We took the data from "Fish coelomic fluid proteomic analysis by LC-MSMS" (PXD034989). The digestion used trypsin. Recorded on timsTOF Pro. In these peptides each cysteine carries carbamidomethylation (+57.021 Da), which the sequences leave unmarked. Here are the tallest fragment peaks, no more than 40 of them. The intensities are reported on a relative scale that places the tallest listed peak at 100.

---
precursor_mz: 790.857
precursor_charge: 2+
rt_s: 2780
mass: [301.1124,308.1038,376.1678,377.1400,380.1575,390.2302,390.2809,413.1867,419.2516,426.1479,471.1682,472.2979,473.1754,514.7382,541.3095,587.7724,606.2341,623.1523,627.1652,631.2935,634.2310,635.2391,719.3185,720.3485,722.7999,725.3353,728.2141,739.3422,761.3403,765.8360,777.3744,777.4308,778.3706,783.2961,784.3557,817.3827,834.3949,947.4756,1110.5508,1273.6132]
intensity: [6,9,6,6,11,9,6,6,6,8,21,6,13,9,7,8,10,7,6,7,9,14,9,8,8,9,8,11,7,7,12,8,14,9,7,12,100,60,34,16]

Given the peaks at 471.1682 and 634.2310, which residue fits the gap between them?
The step is 163.0628; tyrosine (Y) has residue mass 163.0633 and matches it.

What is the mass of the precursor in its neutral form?
The neutral mass is 1579.699 Da, from (m/z − 1.00728) × 2.

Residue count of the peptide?
Its length is 14 residues.

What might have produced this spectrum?
FCYYIGGTNDAATK (0.99)

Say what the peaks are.
m/z 390.2302: y4
m/z 720.3485: y7 +TND
m/z 777.3744: y8 +G
m/z 834.3949: y9 +G
m/z 947.4756: y10 +I
m/z 1110.5508: y11 +Y
m/z 1273.6132: y12 +Y
m/z 308.1038: b2 +FC
m/z 471.1682: b3 +Y
m/z 634.2310: b4 +Y
m/z 817.3827: y9-NH3
m/z 606.2341: a4
m/z 301.1124: internal NDA

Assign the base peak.
What appears at m/z 834.3949 is y9, namely the last 9 residues (GGTNDAATK), charge 1+.

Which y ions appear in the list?
y4, y7, y8, y9, y10, y11 and y12.